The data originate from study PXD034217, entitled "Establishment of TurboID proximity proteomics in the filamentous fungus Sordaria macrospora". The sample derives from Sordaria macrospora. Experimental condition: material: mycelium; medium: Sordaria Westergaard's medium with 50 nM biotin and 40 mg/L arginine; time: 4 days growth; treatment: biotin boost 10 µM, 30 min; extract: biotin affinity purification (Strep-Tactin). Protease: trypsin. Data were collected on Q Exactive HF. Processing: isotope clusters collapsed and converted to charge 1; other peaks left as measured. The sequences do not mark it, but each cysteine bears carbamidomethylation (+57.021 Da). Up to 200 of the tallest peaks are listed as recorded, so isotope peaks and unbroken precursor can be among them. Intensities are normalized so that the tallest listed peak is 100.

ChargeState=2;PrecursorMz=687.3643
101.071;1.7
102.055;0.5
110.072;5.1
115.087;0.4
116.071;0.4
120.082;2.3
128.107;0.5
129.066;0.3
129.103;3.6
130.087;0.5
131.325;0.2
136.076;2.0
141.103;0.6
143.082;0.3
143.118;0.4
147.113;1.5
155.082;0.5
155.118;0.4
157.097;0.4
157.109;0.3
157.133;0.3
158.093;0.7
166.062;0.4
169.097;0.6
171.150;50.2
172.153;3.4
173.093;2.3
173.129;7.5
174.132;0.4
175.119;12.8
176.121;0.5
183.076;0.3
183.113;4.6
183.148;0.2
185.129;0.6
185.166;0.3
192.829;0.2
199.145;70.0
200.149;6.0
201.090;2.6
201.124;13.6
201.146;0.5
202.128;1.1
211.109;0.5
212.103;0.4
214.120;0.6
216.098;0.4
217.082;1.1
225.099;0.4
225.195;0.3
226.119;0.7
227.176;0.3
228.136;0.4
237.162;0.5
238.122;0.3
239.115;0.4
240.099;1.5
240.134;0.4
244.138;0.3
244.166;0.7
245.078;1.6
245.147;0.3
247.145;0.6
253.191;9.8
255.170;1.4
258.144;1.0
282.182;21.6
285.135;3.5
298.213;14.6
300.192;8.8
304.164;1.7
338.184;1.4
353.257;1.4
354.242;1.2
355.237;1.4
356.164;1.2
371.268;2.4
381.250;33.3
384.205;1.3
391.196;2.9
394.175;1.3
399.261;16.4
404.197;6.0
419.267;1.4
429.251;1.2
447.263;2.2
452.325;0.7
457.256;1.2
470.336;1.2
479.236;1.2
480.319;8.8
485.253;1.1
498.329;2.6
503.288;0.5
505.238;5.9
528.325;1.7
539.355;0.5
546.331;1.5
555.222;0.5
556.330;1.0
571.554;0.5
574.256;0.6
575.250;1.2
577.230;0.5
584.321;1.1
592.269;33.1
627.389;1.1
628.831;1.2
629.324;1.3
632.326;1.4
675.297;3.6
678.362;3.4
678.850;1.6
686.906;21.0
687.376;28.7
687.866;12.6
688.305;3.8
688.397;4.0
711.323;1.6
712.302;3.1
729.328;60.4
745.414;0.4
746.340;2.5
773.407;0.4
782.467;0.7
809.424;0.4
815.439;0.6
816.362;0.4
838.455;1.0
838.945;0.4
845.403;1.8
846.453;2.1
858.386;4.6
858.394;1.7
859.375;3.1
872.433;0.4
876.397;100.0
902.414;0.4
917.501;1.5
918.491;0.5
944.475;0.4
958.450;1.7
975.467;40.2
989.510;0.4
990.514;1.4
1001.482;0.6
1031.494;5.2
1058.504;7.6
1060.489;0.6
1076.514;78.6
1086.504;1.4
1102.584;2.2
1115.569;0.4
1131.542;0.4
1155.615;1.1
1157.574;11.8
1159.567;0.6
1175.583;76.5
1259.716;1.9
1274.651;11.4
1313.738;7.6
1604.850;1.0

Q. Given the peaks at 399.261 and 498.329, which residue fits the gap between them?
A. For a gap of 99.068, the match is valine (V), with residue mass 99.068.

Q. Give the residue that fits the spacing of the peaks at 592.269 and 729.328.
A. A residue mass of 137.059, that of histidine (H), matches the observed gap of 137.059.

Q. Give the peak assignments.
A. y(1)+ +R = 175.12, y(2)+ +E = 304.16, y(3)+ +S = 391.20, y(4)+ +N = 505.24, y(5)+ +S = 592.27, y(6)+ +H = 729.33, y(7)+ +F = 876.40, y(8)+ +V = 975.47, y(9)+ +T = 1076.51, y(10)+ +V = 1175.58, y(11)+ +V = 1274.65, b(2)+ +VV = 199.15, b(3)+ +V = 298.21, b(4)+ +T = 399.26, b(5)+ +V = 498.33, y(1)-H2O+ = 157.11, y(1)-NH3+ = 158.09, y(5)-H2O+ = 574.26, y(6)-H2O+ = 711.32, y(6)-NH3+ = 712.30, y(6)-H2O++ = 356.16, y(7)-H2O+ = 858.39, y(7)-NH3+ = 859.38, y(8)-H2O++ = 479.24, y(9)-H2O+ = 1058.50, y(10)-H2O+ = 1157.57, b(4)-H2O+ = 381.25, b(5)-H2O+ = 480.32, b(6)-H2O+ = 627.39, a(2)+ = 171.15, a(4)+ = 371.27, a(5)+ = 470.34, prec-H2O++ = 678.36, prec-NH3++ = 678.85, internal VT-CO = 173.13, internal VT-H2O = 183.11, internal VT = 201.12, internal SE = 217.08, internal HS = 225.10, internal VF = 247.15, internal VVT-H2O = 282.18, internal FH = 285.14, internal VVT = 300.19, internal VFH = 384.21, internal VTVF = 447.26, internal TVFH = 485.25, immonium E = 102.06, immonium H = 110.07, immonium F = 120.08, a(2)+ isotope = 172.15, internal VT-CO isotope = 174.13, y(1)+ isotope = 176.12, b(2)+ isotope = 200.15, internal VT isotope = 202.13

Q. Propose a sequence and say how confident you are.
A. VVVTVFHSNSER
Est. probability: 0.99